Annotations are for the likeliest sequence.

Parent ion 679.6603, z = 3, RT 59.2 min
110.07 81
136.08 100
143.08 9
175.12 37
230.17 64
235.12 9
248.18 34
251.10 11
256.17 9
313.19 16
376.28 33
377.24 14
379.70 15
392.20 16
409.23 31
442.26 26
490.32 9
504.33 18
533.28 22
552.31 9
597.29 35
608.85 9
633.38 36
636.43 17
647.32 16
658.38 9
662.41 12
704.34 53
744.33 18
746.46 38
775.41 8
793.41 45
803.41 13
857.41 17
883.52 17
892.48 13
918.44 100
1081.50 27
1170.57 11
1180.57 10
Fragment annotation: imm(H) = 110.07 | imm(Y) = 136.08 | y1 = 175.12 | tag ion = 230.17 | internal-PH = 235.12 | y3-NH3 = 392.20 | y3 = 409.23 | b3 = 533.28 | y5 = 597.29 | b4 = 647.32 | b5 = 704.34 | y6 = 744.33 | a6 = 775.41 | y7-CH4SO = 793.41 | b6 = 803.41 | y7 = 857.41 | y8-CH4SO = 892.48 | b7 = 918.44 | b8 = 1081.50 | y10-CH4SO = 1170.57 | b9 = 1180.57
Sequence: (tmt)-SSENGVDYVIM(ox)GMPHR, probable
PTMs: a TMT 6/10/11-plex tag on the N-terminus and oxidation on M11; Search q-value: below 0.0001; Protein match: 2-oxoglutarate dehydrogenase complex component E1 (OGDH, F6WSE2); Protein positions: 326-341; Protein's organism: Equus caballus; Precursor neutral mass: 2035.959 Da; Residues the ladder does not order: S1-E3, G12-M13, P14-H15

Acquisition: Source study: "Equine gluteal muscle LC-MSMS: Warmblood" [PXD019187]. Sample species: Equus caballus. Sample conditions: strain: Warmblood; material: gluteus medius muscle; mixed groups: myofibrillar myopathy and control horses in one TMT10 set; extract: RIPA buffer protein extract, tryptic peptides. Peptides were produced with trypsin as the protease. The spectra were recorded on Q Exactive HF.